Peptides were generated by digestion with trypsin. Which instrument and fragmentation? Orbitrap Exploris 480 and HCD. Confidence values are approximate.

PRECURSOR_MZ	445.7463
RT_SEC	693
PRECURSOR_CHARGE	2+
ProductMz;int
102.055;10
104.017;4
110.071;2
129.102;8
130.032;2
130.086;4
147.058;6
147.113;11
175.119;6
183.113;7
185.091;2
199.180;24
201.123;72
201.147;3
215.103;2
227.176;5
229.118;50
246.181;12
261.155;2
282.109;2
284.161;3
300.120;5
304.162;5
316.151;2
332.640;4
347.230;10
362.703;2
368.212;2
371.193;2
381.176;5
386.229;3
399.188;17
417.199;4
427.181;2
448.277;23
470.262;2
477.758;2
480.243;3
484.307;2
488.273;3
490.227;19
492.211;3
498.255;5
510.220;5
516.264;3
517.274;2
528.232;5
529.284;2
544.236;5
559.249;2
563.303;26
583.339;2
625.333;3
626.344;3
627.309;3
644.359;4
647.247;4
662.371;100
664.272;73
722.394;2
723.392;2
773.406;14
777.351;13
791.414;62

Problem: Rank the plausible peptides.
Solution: VEVDTTVK (0.99)

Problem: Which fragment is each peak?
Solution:
| m/z | ion |
|---|---|
| 662.371 | y6 |
| 201.123 | a2 |
| 791.414 | y7 |
| 229.118 | b2 |
| 563.303 | y5 |
| 448.277 | y4 |
| 773.406 | y7-H2O |
| 246.181 | y2 |
| 147.113 | y1 |
| 347.230 | y3 |
| 102.055 | imm. E |
| 129.102 | y1-H2O |
| 130.086 | y1-NH3 |
| 417.199 | VDTT internal |
| 644.359 | y6-H2O |
| 316.151 | VDT internal |
| 215.103 | VD internal |

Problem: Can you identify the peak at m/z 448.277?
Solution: The identity of the m/z 448.277 peak is y4: the last 4 residues (TTVK), charge 1+.

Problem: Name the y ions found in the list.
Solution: y1, y2, y3, y4, y5, y6 and y7.